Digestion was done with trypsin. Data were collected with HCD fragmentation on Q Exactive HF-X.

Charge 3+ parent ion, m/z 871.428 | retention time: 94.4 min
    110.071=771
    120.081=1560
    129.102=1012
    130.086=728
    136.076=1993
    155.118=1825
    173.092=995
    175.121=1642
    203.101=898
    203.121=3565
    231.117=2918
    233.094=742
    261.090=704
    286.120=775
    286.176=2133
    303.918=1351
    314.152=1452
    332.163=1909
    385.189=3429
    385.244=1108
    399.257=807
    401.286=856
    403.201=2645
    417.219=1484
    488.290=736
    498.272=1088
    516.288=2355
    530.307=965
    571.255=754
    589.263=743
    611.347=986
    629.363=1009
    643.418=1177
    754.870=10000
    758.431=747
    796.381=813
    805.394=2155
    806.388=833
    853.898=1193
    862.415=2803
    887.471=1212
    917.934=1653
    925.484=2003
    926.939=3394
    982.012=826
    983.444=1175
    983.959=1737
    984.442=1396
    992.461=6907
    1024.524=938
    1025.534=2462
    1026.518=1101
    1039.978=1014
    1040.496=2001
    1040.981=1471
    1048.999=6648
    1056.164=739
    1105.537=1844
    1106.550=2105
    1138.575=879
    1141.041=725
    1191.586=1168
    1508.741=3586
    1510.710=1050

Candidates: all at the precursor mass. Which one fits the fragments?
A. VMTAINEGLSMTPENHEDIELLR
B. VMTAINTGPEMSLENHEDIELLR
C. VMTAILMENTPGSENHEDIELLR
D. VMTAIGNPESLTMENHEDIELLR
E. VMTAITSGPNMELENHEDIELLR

C. Matched b and y ions by option: 15 for A, 15 for B, 22 for C, 15 for D and 15 for E.

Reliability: 0.99
What each peak is:
y1: 175.121
y3: 401.286
y5: 643.418
y6: 758.431
y7: 887.471
y8: 1024.524
y9: 1138.575
y13: 1508.741
y13²⁺: 754.870
y14²⁺: 805.394
y15²⁺: 862.415
y16²⁺: 926.939
y17²⁺: 992.461
y18²⁺: 1048.999
y19²⁺: 1105.537
y20²⁺: 1141.041
y21²⁺: 1191.586
b2: 231.117
b3: 332.163
b4: 403.201
b5: 516.288
b6: 629.363
y14-H2O²⁺: 796.381
y15-NH3²⁺: 853.898
y16-H2O²⁺: 917.934
y17-H2O²⁺: 983.444
y17-NH3²⁺: 983.959
y18-H2O²⁺: 1039.978
y18-NH3²⁺: 1040.496
b3-H2O: 314.152
b4-H2O: 385.189
b5-H2O: 498.272
b6-H2O: 611.347
a2: 203.121
a5: 488.290
internal-TA: 173.092
internal-MT: 233.094
internal-ME: 261.090
internal-TAI: 286.176
internal-TAIL: 399.257
internal-MTAI: 417.219
imm. H: 110.071